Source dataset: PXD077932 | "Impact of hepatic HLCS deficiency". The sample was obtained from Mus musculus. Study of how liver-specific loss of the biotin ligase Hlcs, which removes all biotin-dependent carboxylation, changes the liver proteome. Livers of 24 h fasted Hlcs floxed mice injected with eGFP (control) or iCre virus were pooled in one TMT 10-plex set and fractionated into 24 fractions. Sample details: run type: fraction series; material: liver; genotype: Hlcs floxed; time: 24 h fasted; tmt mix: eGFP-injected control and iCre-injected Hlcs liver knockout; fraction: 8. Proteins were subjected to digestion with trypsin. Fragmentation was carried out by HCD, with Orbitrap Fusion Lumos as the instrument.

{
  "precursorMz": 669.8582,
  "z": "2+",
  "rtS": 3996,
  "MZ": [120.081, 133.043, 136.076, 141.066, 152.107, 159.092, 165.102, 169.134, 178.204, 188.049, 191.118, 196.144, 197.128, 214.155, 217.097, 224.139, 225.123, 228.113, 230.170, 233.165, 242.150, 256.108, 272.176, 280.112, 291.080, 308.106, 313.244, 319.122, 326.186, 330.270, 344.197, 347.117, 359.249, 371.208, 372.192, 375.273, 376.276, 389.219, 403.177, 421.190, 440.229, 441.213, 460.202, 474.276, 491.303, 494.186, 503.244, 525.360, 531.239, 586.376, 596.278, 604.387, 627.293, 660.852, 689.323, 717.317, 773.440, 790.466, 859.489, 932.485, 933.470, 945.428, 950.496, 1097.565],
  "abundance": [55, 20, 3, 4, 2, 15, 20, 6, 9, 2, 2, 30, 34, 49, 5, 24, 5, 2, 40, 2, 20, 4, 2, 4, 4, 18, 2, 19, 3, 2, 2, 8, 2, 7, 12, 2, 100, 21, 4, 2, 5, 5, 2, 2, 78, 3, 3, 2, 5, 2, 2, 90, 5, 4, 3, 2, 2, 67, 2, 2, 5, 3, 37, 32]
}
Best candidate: QLFC(cam)WIDK(tmt), probability 50% / QLFC(cam)WLDK(tmt), probability 50%
These differ only by I and L, which have the same mass.
Observed mass: 1337.702 Da
Ion assignments, taking the likeliest candidate: y1 at 376.276; y3 at 604.387; y2 at 491.303; y4 at 790.466; Imm-F at 120.081; a2 at 214.155; tag ion at 230.170; y5 at 950.496; y6 at 1097.565; b2-H2O at 224.139; b3 at 389.219; Imm-C(cam) at 133.043; b2 at 242.150; int C(cam)W-CO at 319.122; int FC(cam) at 308.106; Imm-W at 159.092; b3-NH3 at 372.192; int C(cam)W at 347.117; b3-H2O at 371.208; y5-NH3 at 933.470; b2-NH3 at 225.123; b4-H2O at 531.239; int FC(cam)-CO at 280.112; precursor-H2O²⁺ at 660.852; int FC(cam)W at 494.186; b7-H2O at 945.428; y3-H2O at 586.376; y4-NH3 at 773.440; y5-H2O at 932.485; y2-NH3 at 474.276; int LFC(cam) at 421.190; int C(cam)WI at 460.202; y1-NH3 at 359.249; b5-H2O at 717.317